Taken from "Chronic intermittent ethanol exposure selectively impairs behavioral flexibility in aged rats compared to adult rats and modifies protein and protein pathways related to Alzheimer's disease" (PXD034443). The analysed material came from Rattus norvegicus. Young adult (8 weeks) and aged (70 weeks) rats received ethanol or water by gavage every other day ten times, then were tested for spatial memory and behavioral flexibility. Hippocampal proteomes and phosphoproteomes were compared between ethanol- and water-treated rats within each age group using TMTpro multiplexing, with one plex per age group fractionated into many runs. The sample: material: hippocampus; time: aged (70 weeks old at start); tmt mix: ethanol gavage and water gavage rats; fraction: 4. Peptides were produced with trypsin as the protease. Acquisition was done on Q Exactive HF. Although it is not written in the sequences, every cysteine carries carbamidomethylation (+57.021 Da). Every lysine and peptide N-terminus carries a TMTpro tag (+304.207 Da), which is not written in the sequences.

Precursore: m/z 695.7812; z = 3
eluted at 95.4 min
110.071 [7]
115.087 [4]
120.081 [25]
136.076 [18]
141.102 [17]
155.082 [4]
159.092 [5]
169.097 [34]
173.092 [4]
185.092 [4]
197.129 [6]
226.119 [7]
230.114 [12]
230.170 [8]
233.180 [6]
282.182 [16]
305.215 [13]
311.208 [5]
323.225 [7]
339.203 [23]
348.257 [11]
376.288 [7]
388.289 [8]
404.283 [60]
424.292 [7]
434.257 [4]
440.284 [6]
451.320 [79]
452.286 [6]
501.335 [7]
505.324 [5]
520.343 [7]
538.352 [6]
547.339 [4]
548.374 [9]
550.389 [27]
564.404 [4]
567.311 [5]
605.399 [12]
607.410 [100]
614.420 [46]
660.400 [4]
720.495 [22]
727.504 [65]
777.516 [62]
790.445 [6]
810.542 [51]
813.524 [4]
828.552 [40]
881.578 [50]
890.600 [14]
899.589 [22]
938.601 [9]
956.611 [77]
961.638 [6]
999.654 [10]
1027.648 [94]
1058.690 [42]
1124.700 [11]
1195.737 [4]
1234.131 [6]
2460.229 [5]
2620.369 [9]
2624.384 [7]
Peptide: VPLLTAGAPALGIGVK
Chance of being right: 99%
Monoisotopic mass: 2084.3218 Da
Error: -0.0 ppm
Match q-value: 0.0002
Source protein: Atrial natriuretic peptide receptor 1 (Npr1, P18910)
Protein positions: 130-145
Precursor neutral mass: 2084.322 Da
Residues the ladder does not order: none
Annotation: 451.320: y1, 550.389: y2, 607.410: y3, 720.495: y4, 777.516: y5, 890.600: y6, 961.638: y7, 1058.690: y8, 404.283: b1, 501.335: b2, 614.420: b3, 727.504: b4, 828.552: b5, 899.589: b6, 956.611: b7, 1027.648: b8, 1124.700: b9, 1195.737: b10, 810.542: b5-H2O, 881.578: b6-H2O, 938.601: b7-H2O, 376.288: a1, 999.654: a8, 141.102: internal AP-CO, 155.082: internal TA-H2O, 169.097: internal AP, 173.092: internal TA, 226.119: internal GAP, 230.114: internal TAG, 282.182: internal PAL, 339.203: internal PALG, 452.286: internal PALGI, 305.215: tag ion